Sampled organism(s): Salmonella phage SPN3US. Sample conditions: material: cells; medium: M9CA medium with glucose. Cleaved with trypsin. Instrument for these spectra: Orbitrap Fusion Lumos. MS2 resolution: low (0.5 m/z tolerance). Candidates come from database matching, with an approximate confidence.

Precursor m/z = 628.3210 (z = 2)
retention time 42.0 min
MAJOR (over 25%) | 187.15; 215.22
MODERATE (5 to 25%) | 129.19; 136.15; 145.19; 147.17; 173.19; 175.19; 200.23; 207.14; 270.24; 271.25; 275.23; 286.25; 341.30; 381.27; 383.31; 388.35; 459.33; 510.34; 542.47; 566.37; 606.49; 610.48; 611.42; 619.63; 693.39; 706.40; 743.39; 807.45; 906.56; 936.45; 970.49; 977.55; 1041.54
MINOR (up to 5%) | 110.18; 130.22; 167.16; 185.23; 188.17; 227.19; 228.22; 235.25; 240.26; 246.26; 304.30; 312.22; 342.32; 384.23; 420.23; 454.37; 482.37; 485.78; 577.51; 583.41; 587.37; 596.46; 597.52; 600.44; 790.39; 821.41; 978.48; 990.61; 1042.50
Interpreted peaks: 187.15 is a2 | 215.22 is b2 | 1041.54 is y10 | 807.45 is y8 | 286.25 is b3 | 619.63 is precursor-H2O++ | 970.49 is y9 | 275.23 is y3 | 693.39 is y7 | 136.15 is imm(Y) | 129.19 is y1-H2O | 147.17 is y1 | 388.35 is y4 | 459.33 is y5 | 606.49 is y6 | 200.23 is y2-H2O | 1042.50 is y10 isotope | 790.39 is y8-NH3 | 485.78 is y9++
Matches: {"TLAYNSM(ox)AIGAK": 0.99}
Modifications: oxidation on M7; Molecular formula: C54H90N14O18S; Monoisotopic mass: 1254.6278 Da; Error: -0.3 ppm; Intensity explained: 53%; Protein match: Holin (SPN3US_0086, G5DEH9); Observed mass: 1254.627 Da; Stretches of unproven order: T1-L2, G10-A11